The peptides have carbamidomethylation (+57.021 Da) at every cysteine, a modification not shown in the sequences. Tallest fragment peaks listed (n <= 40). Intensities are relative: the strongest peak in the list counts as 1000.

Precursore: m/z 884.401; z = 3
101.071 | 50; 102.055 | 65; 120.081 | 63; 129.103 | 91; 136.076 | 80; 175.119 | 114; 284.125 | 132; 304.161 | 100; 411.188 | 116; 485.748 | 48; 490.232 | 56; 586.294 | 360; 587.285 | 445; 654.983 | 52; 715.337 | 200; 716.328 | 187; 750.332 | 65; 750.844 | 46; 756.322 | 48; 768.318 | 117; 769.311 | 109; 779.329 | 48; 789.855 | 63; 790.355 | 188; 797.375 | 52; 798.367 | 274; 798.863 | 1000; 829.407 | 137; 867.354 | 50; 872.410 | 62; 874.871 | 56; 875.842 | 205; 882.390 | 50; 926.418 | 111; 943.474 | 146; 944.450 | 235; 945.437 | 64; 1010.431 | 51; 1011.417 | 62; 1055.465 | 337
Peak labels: 175.119 y1 +R; 304.161 y2 +E; 490.232 y4 +GQ[+0.9840]; 587.285 y5 +P; 716.328 y6 +E; 829.407 y7 +I; 944.450 y8 +D; 750.332 y13^2+; 798.863 y14^2+ +P; 797.375 b8; 926.418 b9 +E; 1055.465 b10 +E; 789.855 y14-H2O^2+; 790.355 y14-NH3^2+; 284.125 internal PGE; 411.188 internal PPTD; 101.071 Imm-Q; 102.055 Imm-E
Assignment: VAPGESQQEEPPTDNQDIEPGQ[+0.9840]ER, 90%
PTMs: deamidation on Q22
Elemental formula: C108H167N31O47
Calculated mass: 2650.1631 Da
Intensity explained: 60%
Bonds covered: 11 of 23
Protein: P antigen family member 4 (PAGE4, O60829)
Position in protein: 25-48
Organism: Homo sapiens
Neutral mass: 2650.181 Da

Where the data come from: The sample was sourced from Homo sapiens. Sample conditions: material: FFPE prostate tissue; extract: whole cell protein extract; method: super-SILAC spike-in, SAX fractionation, Q Exactive. The peptide ions were fragmented by HCD.